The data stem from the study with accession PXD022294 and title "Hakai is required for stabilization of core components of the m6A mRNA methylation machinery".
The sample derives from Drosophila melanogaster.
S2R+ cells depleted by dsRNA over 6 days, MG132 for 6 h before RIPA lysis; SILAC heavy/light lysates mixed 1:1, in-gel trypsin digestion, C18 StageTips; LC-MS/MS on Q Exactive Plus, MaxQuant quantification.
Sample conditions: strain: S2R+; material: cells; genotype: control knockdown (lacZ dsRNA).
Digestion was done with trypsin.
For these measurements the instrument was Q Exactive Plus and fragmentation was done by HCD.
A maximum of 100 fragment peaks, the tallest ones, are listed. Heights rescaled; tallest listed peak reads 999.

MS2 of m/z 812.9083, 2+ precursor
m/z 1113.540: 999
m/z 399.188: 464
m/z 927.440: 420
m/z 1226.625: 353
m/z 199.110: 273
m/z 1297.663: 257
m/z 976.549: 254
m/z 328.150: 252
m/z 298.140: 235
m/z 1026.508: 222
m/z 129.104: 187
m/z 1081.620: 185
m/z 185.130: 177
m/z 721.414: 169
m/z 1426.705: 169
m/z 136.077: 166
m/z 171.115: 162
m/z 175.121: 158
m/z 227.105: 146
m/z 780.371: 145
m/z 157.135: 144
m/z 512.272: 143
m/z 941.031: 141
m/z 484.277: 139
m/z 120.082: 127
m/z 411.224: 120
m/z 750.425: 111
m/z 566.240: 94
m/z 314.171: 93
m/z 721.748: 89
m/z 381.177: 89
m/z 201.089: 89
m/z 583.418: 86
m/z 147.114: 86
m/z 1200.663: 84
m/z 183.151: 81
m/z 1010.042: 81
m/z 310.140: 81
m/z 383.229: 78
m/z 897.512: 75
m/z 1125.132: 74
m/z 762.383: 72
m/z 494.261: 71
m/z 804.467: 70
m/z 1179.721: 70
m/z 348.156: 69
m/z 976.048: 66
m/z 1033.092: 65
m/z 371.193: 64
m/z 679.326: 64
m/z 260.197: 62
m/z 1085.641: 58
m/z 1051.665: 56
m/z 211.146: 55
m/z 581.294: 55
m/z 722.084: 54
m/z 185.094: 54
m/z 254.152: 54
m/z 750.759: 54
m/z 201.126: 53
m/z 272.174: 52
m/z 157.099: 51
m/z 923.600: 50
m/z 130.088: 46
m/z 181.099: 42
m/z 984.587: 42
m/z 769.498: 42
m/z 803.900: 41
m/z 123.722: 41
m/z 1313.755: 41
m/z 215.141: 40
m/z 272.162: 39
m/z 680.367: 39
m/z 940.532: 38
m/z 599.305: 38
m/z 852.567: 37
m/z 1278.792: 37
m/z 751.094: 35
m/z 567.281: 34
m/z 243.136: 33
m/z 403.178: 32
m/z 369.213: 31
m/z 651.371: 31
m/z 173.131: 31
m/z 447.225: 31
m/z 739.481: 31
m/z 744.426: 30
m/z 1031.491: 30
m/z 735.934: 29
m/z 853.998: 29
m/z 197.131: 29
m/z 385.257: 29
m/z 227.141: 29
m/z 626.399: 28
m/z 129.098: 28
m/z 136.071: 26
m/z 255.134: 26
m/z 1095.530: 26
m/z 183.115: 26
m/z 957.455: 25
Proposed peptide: TPEAISVFTLYC[+125.0477]R - 99%
Mods: N-ethylmaleimide on C12; Chemical formula: C74H113N17O22S; Calculated monoisotopic mass: 1623.7967 Da; Precursor error: +3.3 ppm; Matched intensity: 65%; Organism: Drosophila melanogaster; Observed mass: 1623.802 Da
Fragment annotation: 120.08 (F immonium), 136.08 (Y immonium), 157.14 (internal AI-CO), 171.12 (a2), 173.13 (internal IS-CO), 175.12 (y1), 181.10 (b2-H2O), 183.12 (internal IS-H2O), 185.13 (internal AI), 197.13 (internal TL-H2O), 199.11 (b2), 201.09 (internal EA), 201.13 (internal IS), 215.14 (internal TL), 227.11 (internal PE), 254.15 (internal AIS-H2O), 272.16 (internal AIS), 298.14 (internal PEA), 310.14 (b3-H2O), 314.17 (internal EAI), 328.15 (b3), 371.19 (a4), 381.18 (b4-H2O), 399.19 (b4), 403.18 (y2), 411.22 (internal PEAI), 484.28 (a5), 494.26 (b5-H2O), 512.27 (b5), 566.24 (y3), 581.29 (b6-H2O), 599.31 (b6), 679.33 (y4), 680.37 (b7-H2O), 762.38 (y12 2+), 780.37 (y5), 803.90 (p-H2O 2+), 927.44 (y6), 1026.51 (y7), 1095.53 (y8-H2O), 1113.54 (y8), 1226.63 (y9), 1297.66 (y10), 1426.71 (y11)
Likely also present: SPYVQQALLQILPR, charge 2, m/z 813.48; its peaks: 185.09 (b2), 272.17 (y2), 348.16 (b3), 385.26 (y3), 447.23 (b4), 626.40 (y5), 739.48 (y6), 852.57 (y7), 923.60 (y8), 1051.67 (y9), 1179.72 (y10), 1278.79 (y11)